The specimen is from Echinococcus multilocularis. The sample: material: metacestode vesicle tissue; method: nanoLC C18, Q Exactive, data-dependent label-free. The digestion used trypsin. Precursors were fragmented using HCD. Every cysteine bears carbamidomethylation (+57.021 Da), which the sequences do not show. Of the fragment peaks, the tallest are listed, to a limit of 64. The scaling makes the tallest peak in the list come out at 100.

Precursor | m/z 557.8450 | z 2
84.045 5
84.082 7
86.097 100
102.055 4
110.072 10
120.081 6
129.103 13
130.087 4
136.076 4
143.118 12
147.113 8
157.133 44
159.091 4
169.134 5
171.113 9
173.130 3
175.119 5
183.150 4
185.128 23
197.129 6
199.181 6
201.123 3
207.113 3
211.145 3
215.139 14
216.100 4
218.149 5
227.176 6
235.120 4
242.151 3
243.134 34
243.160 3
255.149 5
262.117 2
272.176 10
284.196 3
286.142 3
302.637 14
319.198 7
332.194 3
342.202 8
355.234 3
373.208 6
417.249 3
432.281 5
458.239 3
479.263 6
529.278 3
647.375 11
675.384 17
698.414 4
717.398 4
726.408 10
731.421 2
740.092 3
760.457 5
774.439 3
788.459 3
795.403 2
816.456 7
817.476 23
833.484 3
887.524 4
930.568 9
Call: AIIGLSQLTAK (0.99)
Modified residues: none; Molecular formula: C50H91N13O15; Monoisotopic mass: 1113.6758 Da; Backbone bonds with an ion: 8 of 10; Source protein: Coatomer subunit gamma (EmuJ_000129600, A0A087VZ69); Stretches of unproven order: A1-I2, S6-Q7
Marked peaks:
  84.045 imm Q-NH3
  84.082 imm K-NH3
  86.097 imm L/I
  129.103 y1-H2O
  130.087 y1-NH3
  143.118 int(IG-CO)
  147.113 y1
  157.133 a2
  171.113 int(IG)
  185.128 b2
  197.129 int(LT-H2O)
  199.181 int(II-CO)
  201.123 y2-NH3
  215.139 int(LT)
  216.100 int(SQ)
  218.149 y2
  227.176 int(II)
  242.151 int(QL)
  284.196 int(IIG)
  319.198 y3
  355.234 b4
  432.281 y4
  647.375 y6
  760.457 y7
  817.476 y8
  930.568 y9
Probable co-eluting peptide: LEVVPVFNAK/2 at m/z 558.33, with b2 243.134, y3 332.194, b3 342.202, y4 479.263, y6 675.384